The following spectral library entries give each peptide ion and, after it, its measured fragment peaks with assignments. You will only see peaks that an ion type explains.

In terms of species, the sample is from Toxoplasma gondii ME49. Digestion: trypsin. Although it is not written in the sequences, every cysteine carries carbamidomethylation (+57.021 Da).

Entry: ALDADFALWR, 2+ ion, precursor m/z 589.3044
```text
	m/z: 157.133, relInt: 66, assignment: a2
	m/z: 159.092, relInt: 7, assignment: Imm-W
	m/z: 175.119, relInt: 9, assignment: y1
	m/z: 185.128, relInt: 36, assignment: b2
	m/z: 229.119, relInt: 6, assignment: internal-LD
	m/z: 300.155, relInt: 18, assignment: b3
	m/z: 302.099, relInt: 8, assignment: internal-DAD
	m/z: 361.199, relInt: 5, assignment: y2
	m/z: 474.283, relInt: 12, assignment: y3
	m/z: 545.321, relInt: 17, assignment: y4
	m/z: 692.387, relInt: 31, assignment: y5
	m/z: 807.416, relInt: 29, assignment: y6
	m/z: 878.452, relInt: 32, assignment: y7
	m/z: 993.480, relInt: 100, assignment: y8
	m/z: 1106.561, relInt: 5, assignment: y9
```
How sure: 0.99

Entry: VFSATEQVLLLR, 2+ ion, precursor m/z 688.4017
```text
	m/z: 219.147, relInt: 49, assignment: a2
	m/z: 247.143, relInt: 29, assignment: b2
	m/z: 316.166, relInt: 9, assignment: b3-H2O
	m/z: 334.180, relInt: 18, assignment: b3
	m/z: 741.498, relInt: 23, assignment: y6
	m/z: 870.541, relInt: 19, assignment: y7
	m/z: 971.587, relInt: 43, assignment: y8
	m/z: 1042.625, relInt: 34, assignment: y9
	m/z: 1129.657, relInt: 100, assignment: y10
	m/z: 1276.726, relInt: 11, assignment: y11
```
How sure: 0.99

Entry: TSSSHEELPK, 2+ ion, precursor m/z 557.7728
```text
	m/z: 147.113, relInt: 13, assignment: y1
	m/z: 161.092, relInt: 29, assignment: a2
	m/z: 189.087, relInt: 23, assignment: b2
	m/z: 225.098, relInt: 7, assignment: internal-SH
	m/z: 226.155, relInt: 15, assignment: y2-H2O
	m/z: 244.166, relInt: 100, assignment: y2
	m/z: 258.108, relInt: 18, assignment: b3-H2O
	m/z: 345.141, relInt: 6, assignment: b4-H2O
	m/z: 357.249, relInt: 16, assignment: y3
	m/z: 376.700, relInt: 12, assignment: y6^2+
	m/z: 420.216, relInt: 6, assignment: y7^2+
	m/z: 463.733, relInt: 40, assignment: y8^2+
	m/z: 486.292, relInt: 9, assignment: y4
	m/z: 498.242, relInt: 7, assignment: y9-H2O^2+
	m/z: 500.210, relInt: 9, assignment: b5
	m/z: 507.249, relInt: 47, assignment: y9^2+
	m/z: 509.235, relInt: 10, assignment: internal-HEEL
	m/z: 548.767, relInt: 91, assignment: precursor-H2O^2+
	m/z: 598.306, relInt: 35, assignment: y5-NH3
	m/z: 615.336, relInt: 18, assignment: y5
	m/z: 629.252, relInt: 8, assignment: b6
	m/z: 740.285, relInt: 6, assignment: b7-H2O
	m/z: 752.395, relInt: 26, assignment: y6
	m/z: 758.296, relInt: 39, assignment: b7
	m/z: 839.427, relInt: 24, assignment: y7
	m/z: 853.370, relInt: 11, assignment: b8-H2O
	m/z: 871.381, relInt: 78, assignment: b8
	m/z: 926.458, relInt: 58, assignment: y8
	m/z: 1013.489, relInt: 10, assignment: y9
```
How sure: 0.99